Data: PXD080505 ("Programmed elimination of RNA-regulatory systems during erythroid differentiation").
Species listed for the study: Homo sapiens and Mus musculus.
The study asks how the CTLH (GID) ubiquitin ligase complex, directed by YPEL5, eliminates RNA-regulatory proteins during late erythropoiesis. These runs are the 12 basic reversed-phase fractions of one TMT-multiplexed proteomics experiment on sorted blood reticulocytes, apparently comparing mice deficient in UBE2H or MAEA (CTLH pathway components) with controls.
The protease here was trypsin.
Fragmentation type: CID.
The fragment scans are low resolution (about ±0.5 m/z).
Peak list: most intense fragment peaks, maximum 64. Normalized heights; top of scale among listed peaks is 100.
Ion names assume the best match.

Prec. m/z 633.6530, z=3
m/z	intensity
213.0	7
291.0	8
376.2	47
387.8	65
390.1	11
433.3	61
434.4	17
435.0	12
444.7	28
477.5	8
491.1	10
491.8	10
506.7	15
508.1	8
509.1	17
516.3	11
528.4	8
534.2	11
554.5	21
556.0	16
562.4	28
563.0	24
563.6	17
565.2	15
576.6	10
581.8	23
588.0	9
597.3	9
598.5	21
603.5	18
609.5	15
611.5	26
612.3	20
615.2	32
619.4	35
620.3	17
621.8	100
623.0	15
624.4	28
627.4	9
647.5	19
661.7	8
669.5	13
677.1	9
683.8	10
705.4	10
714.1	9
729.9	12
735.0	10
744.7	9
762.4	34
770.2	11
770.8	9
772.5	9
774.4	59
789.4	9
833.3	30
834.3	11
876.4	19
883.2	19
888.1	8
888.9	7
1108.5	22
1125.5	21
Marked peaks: 376.2 is y1 | 562.4 is y2 | 677.1 is y3 | 774.4 is y4 | 387.8 is y4(2+) | 444.7 is y5(2+) | 509.1 is y6(2+) | 565.2 is y7(2+) | 770.2 is b6 | 883.2 is b7 | 506.7 is b8(2+) | 1125.5 is b9 | 669.5 is b11(2+) | 762.4 is b12(2+) | 621.8 is y8-H2O(2+) | 433.3 is b7-H2O(2+)
Possible sequences: {"EHIMQMLQNPDWK(tmt)": "99%"}
Monoisotopic mass: 1897.9382 Da | Share of listed intensity explained: 44% | Bond coverage: 7 of 12 | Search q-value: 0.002 | Neutral mass: 1897.937 Da